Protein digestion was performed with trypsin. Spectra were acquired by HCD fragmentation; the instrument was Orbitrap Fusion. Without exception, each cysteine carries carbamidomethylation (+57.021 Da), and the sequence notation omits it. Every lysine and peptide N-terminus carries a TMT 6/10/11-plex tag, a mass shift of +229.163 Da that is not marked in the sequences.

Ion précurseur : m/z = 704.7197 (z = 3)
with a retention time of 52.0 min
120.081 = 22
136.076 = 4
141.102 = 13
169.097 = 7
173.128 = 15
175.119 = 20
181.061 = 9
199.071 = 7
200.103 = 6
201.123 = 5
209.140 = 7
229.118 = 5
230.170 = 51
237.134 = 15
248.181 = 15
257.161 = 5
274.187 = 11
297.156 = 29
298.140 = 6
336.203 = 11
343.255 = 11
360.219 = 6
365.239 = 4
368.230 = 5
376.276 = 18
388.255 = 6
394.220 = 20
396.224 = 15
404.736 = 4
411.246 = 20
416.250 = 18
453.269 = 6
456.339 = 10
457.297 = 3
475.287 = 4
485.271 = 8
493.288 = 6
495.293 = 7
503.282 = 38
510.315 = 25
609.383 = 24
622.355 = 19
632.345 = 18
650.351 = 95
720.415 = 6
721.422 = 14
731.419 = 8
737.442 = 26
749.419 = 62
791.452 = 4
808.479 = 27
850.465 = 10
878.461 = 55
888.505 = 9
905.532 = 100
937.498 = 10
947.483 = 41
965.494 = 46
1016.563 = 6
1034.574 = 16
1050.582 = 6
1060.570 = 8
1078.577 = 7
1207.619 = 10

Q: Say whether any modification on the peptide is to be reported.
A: No, there is none to report.

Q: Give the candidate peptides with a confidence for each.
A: WSFVESLEPAQVVHVR
Probability: 99%

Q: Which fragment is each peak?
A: {"905.532": "y8", "650.351": "b3", "749.419": "b4", "878.461": "b5", "230.170": "intact tag", "965.494": "b6", "947.483": "b6-H2O", "503.282": "b2", "297.156": "internal-PAQ", "808.479": "y7", "737.442": "y6", "510.315": "y4", "609.383": "y5", "120.081": "immonium F", "394.220": "y3-NH3", "411.246": "y3", "175.119": "y1", "622.355": "a3", "632.345": "b3-H2O", "416.250": "b1", "1034.574": "y9", "237.134": "internal-VH", "396.224": "internal-PAQV", "173.128": "internal-SL-CO", "721.422": "a4", "141.102": "internal-PA-CO", "336.203": "internal-VVH", "274.187": "y2", "937.498": "a6", "850.465": "a5", "1207.619": "b8", "888.505": "y8-NH3", "485.271": "b2-H2O", "1060.570": "b7-H2O", "169.097": "internal-PA", "495.293": "internal-PAQVV", "209.140": "internal-VH-CO", "1078.577": "b7", "1016.563": "y9-H2O", "298.140": "internal-EPA", "493.288": "y4-NH3", "720.415": "y6-NH3", "453.269": "y8 2+", "388.255": "a1", "200.103": "internal-AQ", "1050.582": "a7", "201.123": "internal-SL", "257.161": "y2-NH3", "229.118": "internal-VE", "475.287": "a2", "791.452": "y7-NH3"}

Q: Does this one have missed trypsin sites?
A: Zero.

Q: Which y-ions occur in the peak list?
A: y1, y2, y3, y4, y5, y6, y7, y8 and y9.

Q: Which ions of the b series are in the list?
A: b1, b2, b3, b4, b5, b6, b7 and b8.

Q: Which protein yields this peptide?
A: Large ribosomal subunit protein mL45 (Mrpl45, A0A8I5ZTB9), residues 171 to 186.